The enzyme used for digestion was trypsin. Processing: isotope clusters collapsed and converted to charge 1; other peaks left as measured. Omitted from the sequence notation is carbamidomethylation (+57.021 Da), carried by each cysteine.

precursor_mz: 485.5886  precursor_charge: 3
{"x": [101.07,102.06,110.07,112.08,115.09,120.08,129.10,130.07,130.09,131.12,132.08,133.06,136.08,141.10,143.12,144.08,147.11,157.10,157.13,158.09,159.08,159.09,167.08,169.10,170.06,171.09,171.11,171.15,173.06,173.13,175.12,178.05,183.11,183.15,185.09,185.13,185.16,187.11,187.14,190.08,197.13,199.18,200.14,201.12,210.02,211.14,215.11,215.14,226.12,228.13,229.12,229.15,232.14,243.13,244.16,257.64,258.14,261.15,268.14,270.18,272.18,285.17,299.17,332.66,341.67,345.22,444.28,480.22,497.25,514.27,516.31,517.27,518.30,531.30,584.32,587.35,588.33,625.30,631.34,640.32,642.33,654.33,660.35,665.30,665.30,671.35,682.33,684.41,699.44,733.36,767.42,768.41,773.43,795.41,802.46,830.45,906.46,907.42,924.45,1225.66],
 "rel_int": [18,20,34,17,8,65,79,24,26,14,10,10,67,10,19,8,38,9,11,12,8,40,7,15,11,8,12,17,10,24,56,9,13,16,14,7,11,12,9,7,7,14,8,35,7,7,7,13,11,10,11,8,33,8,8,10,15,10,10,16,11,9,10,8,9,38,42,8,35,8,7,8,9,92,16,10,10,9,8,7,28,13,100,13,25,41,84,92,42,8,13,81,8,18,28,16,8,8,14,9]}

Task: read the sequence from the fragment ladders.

With a charge of 3+, the precursor at m/z 485.5886 amounts to 1453.744 Da as a neutral molecule.

y ladder, read from the C-terminal end, beginning with water plus a proton (19.018):
y1 175.12: +156.10 = R
y2 232.14: +57.02 = G
y3 345.22: +113.08 = L/I
y4 531.30: +186.08 = W
y5 660.35: +129.05 = E
y6 773.43: +113.08 = L/I
y7 830.45: +57.02 = G
MH+ minus the last y ion: 624.30 = a gap (residues unknown)

From a start of one proton (1.007), the b ions read from the N-terminal end:
b2 285.17: +284.16 = a gap that may be Q + R (this step gives no order)
b4 497.25: +212.08 = a gap that may be D + P (this step gives no order)
b5 625.30: +128.05 = Q
b6 682.33: +57.03 = G
b7 795.41: +113.08 = L/I
b8 924.45: +129.04 = E

Combined: <gap 284.16><gap 212.08>QGLEWLGR. These steps give only the mass of each gap. Mass does not tell L from I, so L stands for either.

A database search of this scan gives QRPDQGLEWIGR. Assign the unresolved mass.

Gap 284.16 -> QR (284.160)
Gap 212.08 -> PD (212.080)
The peptide's calculated mass is 1453.743 Da.

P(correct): 99%
Ion assignments:
101.07 a(1)
102.06 immonium E
158.09 y(1)-NH3
159.09 immonium W
175.12 y(1)
215.11 y(2)-NH3
232.14 y(2)
257.64 y(4)-NH3²⁺
268.14 b(2)-NH3
285.17 b(2)
299.17 internal QGL
332.66 b(6)-H2O²⁺
341.67 b(6)²⁺
345.22 y(3)
480.22 b(4)-NH3
497.25 b(4)
514.27 y(4)-NH3
531.30 y(4)
625.30 b(5)
642.33 y(5)-H2O
660.35 y(5)
665.30 b(6)-NH3
682.33 b(6)
773.43 y(6)
795.41 b(7)
830.45 y(7)
907.42 b(8)-NH3
924.45 b(8)